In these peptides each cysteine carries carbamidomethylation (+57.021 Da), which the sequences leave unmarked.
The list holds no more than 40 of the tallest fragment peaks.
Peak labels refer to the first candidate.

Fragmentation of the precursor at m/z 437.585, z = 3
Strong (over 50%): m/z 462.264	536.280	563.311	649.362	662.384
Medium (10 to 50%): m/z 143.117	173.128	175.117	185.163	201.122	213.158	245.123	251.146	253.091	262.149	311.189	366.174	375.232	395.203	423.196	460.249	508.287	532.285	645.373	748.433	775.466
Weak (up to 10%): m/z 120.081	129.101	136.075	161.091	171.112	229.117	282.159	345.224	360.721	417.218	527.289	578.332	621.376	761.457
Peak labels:
mz,ion
175.117,y1
262.149,y2
375.232,y3
462.264,y4
563.311,y5
282.159,y5(2+)
662.384,y6
775.466,y7
171.112,b2
423.196,b4
536.280,b5
649.362,b6
748.433,b7
245.123,y2-NH3
143.117,a2
395.203,a4
508.287,a5
173.128,int. VT-CO
185.163,int. LV-CO
201.122,int. VT
213.158,int. LV
253.091,int. DH
366.174,int. DHI
Assignment: AVDHILVTSLSR, 0.99
Modifications: none | Calculated mass: 1309.7354 Da | Share of listed intensity explained: 80% | Protein's organism: Caenorhabditis elegans | Stretches of unproven order: A1-V2, D3-H4

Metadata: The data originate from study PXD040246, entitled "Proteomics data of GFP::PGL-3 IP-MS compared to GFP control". The sample derives from Caenorhabditis elegans. Experimental condition: material: embryos; treatment: heat stress (26 °C); extract: GFP-Trap immunoprecipitation. The protease used was trypsin. MS instrument: Orbitrap Exploris 480 | fragmentation: HCD.